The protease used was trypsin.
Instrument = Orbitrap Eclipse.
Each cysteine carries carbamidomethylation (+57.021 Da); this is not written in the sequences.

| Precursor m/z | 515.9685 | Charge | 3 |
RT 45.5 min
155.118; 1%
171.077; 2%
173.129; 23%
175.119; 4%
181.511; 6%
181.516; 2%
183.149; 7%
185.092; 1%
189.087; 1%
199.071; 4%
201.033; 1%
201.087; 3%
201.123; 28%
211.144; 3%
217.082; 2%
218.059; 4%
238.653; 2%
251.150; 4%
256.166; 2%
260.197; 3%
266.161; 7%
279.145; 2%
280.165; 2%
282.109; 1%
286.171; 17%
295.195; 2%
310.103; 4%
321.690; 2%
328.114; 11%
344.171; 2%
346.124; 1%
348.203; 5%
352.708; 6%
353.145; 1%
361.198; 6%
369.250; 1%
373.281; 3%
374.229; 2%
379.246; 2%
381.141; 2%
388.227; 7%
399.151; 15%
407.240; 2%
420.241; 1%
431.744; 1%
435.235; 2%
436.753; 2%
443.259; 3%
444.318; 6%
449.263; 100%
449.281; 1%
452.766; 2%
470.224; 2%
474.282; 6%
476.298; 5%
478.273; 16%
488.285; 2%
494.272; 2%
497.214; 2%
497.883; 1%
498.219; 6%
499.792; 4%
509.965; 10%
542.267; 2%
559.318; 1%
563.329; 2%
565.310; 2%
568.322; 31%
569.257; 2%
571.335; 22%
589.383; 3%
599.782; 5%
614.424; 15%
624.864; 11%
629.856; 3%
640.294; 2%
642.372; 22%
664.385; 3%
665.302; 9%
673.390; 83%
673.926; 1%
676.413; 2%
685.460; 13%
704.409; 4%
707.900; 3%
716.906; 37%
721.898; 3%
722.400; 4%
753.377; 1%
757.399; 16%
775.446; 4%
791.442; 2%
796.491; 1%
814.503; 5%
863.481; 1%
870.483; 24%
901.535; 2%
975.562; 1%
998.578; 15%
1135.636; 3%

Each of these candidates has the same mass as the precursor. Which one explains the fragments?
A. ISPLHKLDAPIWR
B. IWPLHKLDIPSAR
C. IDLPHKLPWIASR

Result: A, ISPLHKLDAPIWR.

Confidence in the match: very high, 99%
Peak annotations: 173.129 = a2+ | 175.119 = y1+ | 183.149 = int(PL-CO) | 185.092 = int(SP) | 201.123 = b2+ | 211.144 = int(PL) | 251.150 = int(LH) | 266.161 = int(HK) | 280.165 = b3-H2O+ | 286.171 = y4++ | 321.690 = y5++ | 344.171 = y2-NH3+ | 348.203 = int(PLH) | 361.198 = y2+ | 379.246 = int(LHK) | 435.235 = int(SPLH) | 449.263 = y11+++ | 452.766 = b8++ | 474.282 = y3+ | 476.298 = int(PLHK) | 478.273 = y12+++ | 488.285 = b9++ | 494.272 = int(HKLD) | 499.792 = y8++ | 509.965 = p-H2O+++ | 559.318 = y9-H2O++ | 568.322 = y9++ | 571.335 = y4+ | 589.383 = int(PLHKL) | 624.864 = y10++ | 642.372 = y5+ | 664.385 = y11-H2O++ | 673.390 = y11++ | 676.413 = b6+ | 704.409 = int(PLHKLD) | 707.900 = y12-H2O++ | 716.906 = y12++ | 757.399 = y6+ | 870.483 = y7+ | 975.562 = b9+ | 998.578 = y8+ | 1135.636 = y9+